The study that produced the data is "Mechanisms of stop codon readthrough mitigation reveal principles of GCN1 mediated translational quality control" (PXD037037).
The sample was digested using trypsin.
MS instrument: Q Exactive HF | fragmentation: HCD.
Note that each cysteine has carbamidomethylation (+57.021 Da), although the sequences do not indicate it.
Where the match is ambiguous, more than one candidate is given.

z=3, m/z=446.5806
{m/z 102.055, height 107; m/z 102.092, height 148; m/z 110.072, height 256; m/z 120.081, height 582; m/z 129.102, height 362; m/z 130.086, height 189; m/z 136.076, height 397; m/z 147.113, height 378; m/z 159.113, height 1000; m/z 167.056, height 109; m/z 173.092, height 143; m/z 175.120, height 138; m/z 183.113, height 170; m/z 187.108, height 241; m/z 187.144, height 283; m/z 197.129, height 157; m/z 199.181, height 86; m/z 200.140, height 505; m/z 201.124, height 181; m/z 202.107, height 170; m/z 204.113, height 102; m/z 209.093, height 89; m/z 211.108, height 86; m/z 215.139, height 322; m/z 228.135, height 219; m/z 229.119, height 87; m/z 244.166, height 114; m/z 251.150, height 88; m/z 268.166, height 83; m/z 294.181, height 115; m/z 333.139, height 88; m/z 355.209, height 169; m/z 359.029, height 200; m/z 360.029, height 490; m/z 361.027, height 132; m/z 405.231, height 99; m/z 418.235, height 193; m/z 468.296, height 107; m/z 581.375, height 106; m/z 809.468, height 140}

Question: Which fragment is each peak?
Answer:
147.113,y1
355.209,y3
468.296,y4
581.375,y5
809.468,y7
187.108,b2
129.102,y1-H2O
130.086,y1-NH3
200.140,y2-H2O
201.124,y2-NH3
159.113,a2
110.072,immonium H

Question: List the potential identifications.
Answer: SVNIDPMILHAK (secure)

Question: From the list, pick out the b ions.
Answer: b2.

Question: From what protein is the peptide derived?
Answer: ATP-dependent RNA helicase (CELE_F55F8.2, P91340, Caenorhabditis elegans), residues 462 to 473.

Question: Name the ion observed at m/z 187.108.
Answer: Peak m/z 187.108 -> b2: the first 2 residues (SV), charge 1+.